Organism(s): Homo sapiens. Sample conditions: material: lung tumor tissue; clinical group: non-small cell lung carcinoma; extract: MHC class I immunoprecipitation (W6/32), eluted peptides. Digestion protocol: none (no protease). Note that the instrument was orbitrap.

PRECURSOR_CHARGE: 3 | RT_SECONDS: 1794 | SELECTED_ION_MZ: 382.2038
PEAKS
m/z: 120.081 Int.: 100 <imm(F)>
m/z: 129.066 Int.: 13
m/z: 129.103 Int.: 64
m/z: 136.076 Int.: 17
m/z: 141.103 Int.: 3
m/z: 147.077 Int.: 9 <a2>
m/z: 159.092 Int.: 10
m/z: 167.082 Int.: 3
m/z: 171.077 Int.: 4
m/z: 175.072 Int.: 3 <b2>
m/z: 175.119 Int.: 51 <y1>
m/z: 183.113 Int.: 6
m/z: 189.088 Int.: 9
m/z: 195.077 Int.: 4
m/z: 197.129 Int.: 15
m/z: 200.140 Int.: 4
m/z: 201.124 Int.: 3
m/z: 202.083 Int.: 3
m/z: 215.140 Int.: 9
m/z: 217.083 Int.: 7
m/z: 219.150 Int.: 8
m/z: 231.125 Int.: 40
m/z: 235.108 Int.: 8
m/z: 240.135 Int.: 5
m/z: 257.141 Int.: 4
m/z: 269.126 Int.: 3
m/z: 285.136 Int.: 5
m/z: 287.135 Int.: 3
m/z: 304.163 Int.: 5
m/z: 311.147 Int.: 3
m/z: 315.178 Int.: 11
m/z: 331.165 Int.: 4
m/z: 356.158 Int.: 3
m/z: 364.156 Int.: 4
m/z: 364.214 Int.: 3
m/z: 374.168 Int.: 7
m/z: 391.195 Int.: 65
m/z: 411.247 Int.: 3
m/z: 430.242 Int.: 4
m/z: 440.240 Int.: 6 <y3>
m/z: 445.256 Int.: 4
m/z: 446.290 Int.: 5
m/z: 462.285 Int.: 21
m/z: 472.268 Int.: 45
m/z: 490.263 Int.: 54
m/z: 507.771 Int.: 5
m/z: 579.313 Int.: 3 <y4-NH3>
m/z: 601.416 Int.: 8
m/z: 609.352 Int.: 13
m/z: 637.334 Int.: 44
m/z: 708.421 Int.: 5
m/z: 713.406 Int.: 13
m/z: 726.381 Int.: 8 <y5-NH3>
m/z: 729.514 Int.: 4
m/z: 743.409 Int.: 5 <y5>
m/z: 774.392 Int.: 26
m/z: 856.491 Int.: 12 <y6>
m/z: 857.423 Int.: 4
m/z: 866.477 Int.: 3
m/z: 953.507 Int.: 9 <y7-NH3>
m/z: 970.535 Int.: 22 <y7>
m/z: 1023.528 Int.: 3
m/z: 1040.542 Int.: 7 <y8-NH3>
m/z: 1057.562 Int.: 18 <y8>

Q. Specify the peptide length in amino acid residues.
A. Residues: 9.

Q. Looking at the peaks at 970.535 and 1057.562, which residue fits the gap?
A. A gap of 87.027 fits serine (S), residue mass 87.032.

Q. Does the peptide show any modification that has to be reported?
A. The answer is no.

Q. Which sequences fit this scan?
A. SSNLFRHQR (0.99)

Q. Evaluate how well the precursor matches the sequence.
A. The m/z calculates to 382.2039, so the error is -0.1 ppm.

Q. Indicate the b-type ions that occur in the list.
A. b2.